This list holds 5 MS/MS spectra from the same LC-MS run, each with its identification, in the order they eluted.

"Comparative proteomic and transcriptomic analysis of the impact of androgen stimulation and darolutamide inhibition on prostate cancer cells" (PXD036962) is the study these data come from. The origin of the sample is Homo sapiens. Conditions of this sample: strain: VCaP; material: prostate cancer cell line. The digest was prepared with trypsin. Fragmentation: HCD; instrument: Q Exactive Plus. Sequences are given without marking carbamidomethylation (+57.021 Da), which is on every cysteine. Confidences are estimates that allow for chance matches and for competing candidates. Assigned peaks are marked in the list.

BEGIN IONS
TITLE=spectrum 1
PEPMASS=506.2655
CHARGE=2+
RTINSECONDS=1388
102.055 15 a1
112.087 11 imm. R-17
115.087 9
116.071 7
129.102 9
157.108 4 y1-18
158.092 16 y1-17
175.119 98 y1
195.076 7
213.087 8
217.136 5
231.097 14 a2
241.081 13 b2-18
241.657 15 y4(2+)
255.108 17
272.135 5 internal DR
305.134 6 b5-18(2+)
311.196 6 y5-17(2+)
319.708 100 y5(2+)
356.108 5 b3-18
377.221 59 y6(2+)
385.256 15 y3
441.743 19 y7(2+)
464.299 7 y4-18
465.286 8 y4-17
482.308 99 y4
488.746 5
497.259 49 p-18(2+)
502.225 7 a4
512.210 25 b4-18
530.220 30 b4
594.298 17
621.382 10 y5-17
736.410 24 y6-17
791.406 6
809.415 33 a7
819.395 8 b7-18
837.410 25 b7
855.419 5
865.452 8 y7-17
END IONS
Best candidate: EEDRPPLR 0.99
Precursor error: +1.9 ppm; Backbone bonds with an ion: 6 of 7; Protein match: Coatomer subunit beta (COPB1, P53618); Residues: 536-543

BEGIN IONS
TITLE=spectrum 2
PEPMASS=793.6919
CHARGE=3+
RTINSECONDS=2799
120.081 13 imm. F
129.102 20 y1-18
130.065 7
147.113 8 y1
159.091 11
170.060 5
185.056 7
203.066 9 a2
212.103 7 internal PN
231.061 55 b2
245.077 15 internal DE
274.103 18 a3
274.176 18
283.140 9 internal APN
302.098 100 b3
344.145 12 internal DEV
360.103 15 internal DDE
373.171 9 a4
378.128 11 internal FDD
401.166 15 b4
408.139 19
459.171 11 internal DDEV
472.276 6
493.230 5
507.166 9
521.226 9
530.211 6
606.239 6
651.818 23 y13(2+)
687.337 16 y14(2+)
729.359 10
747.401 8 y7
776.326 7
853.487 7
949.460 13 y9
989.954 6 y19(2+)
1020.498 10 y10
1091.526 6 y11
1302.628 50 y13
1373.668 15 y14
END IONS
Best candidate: DDAVFDDEVAPNAASDNASAEKK 0.90
Precursor error: +1.2 ppm; Backbone bonds with an ion: 10 of 22; Protein match: Beta/gamma crystallin domain-containing protein 1 (CRYBG1, Q9Y4K1); Residues: 444-466

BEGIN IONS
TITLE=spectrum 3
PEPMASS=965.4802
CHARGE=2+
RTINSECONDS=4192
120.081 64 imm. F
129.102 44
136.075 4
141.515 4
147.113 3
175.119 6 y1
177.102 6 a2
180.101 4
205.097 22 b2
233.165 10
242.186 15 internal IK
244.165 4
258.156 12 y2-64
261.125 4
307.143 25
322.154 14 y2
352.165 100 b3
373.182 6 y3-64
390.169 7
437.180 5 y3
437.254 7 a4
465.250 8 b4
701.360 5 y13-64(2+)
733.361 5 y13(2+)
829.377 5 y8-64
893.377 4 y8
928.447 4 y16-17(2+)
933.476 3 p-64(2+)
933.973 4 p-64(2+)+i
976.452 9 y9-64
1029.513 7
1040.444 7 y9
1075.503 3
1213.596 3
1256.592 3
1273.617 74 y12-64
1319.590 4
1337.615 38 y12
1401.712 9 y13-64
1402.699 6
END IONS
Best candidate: GFFIKPTVFGGVQDDM(+15.99)R 0.99
Precursor error: +0.2 ppm; Backbone bonds with an ion: 9 of 16; Protein match: Aldehyde dehydrogenase X, mitochondrial (ALDH1B1, P30837); Residues: 395-411

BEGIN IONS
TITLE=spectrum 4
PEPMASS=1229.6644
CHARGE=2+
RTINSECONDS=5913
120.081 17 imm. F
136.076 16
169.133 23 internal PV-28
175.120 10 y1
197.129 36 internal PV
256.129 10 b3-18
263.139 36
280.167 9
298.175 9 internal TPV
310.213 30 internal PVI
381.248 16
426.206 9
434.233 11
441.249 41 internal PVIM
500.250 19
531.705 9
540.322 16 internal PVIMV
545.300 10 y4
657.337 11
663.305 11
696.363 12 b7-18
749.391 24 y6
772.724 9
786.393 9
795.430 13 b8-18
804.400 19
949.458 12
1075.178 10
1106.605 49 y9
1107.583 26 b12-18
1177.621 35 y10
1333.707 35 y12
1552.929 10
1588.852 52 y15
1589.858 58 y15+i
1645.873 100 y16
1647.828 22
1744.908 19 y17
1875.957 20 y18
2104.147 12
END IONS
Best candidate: ATTPVIMVGPGTGVAPFIGFIQER 0.90
Precursor error: +2.1 ppm; Backbone bonds with an ion: 10 of 23; Protein match: NADPH--cytochrome P450 reductase (POR, P16435); Residues: 524-547

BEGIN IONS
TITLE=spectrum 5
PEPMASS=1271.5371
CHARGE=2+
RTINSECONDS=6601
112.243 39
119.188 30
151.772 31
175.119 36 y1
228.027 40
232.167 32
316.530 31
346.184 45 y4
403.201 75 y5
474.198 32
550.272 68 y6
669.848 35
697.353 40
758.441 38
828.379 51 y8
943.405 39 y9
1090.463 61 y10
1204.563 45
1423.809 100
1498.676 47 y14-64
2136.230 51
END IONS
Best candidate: EGGSGSPSFSSPM(+15.99)DIFDMFFGGGGR 0.90
Precursor error: +0.8 ppm; Backbone bonds with an ion: 7 of 24; Protein match: DnaJ homolog subfamily A member 4 (DNAJA4, Q8WW22); Residues: 74-98